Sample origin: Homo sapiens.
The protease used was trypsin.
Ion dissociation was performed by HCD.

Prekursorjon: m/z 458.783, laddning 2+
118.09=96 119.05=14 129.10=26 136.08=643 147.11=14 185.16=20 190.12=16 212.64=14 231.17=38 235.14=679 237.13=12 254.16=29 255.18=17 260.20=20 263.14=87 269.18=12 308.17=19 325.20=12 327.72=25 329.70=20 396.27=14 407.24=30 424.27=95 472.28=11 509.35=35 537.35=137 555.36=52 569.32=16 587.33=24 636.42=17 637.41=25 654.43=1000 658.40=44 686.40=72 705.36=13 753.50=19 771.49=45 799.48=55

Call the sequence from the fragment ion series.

Taking the precursor at m/z 458.783 with its charge of 2+, we get a neutral mass of 915.551 Da.

y-ion ladder, read starting at the C-terminus, from H2O plus a proton (19.018):
y1 118.09: +99.07 = V
y2 231.17: +113.08 = L/I
y 654.43: +423.26 = a gap, not read here
y 753.50: +99.07 = V
The last y ion falls 163.06 short of MH+, which corresponds to Y

Reading the b ions from the N-terminus, with a proton (1.007) as the start:
b2 263.14: +262.13 = possibly V + Y (order not shown)
b 587.33: +324.19 = a gap, not read here
b 686.40: +99.07 = V
b 799.48: +113.08 = L/I
Taking water and the last b ion from MH+ leaves 99.07 = V

What the steps support is YV{324.19}VLV; they leave the rest open. L stands for leucine or isoleucine, which have the same mass.

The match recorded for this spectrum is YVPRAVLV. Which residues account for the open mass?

- PRA: calculated 324.191, observed 324.19
The whole peptide comes to 915.554 Da, against 915.551 measured.

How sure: 95%
Marked peaks: y6 (654.43), a2 (235.14), immonium Y (136.08), internal PRAVL (537.35), y1 (118.09), internal VPRA (424.27), b2 (263.14), b6 (686.40), b7 (799.48), a7 (771.49), a6 (658.40), y2 (231.17), internal PR (254.16), y6 2+ (327.72), y6-NH3 (637.41), b5 (587.33), y7 (753.50), internal PRA (325.20)